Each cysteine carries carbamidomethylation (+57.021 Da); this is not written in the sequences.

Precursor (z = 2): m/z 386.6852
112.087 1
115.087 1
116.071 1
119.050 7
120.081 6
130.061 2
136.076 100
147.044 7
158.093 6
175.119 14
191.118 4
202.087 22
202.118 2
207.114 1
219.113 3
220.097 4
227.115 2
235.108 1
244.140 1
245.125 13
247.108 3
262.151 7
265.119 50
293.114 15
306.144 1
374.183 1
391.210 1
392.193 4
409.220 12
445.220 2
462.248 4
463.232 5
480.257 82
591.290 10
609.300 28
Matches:
  YEAFSR, 0.99
Molecular formula: C35H49N9O11 | Calculated mass: 771.3552 Da | Precursor error: +0.9 ppm | Cleavages seen: 5 of 5 | Protein match: Dihydropyrimidinase (DPYS, Q14117) | Location: 176-181 | Precursor neutral mass: 771.356 Da | Stretches of unproven order: none
Explained peaks: 112.087 is imm(R-NH3), 120.081 is imm(F), 136.076 is imm(Y), 158.093 is y1-NH3+, 175.119 is y1+, 191.118 is internal AF-CO, 207.114 is internal FS-CO, 219.113 is internal AF, 235.108 is internal FS, 244.140 is y2-H2O+, 245.125 is y2-NH3+, 262.151 is y2+, 265.119 is a2+, 293.114 is b2+, 306.144 is internal AFS, 391.210 is y3-H2O+, 392.193 is y3-NH3+, 409.220 is y3+, 462.248 is y4-H2O+, 463.232 is y4-NH3+, 480.257 is y4+, 591.290 is y5-H2O+, 609.300 is y5+

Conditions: Taxonomy: Homo sapiens. The method of fragmentation was HCD.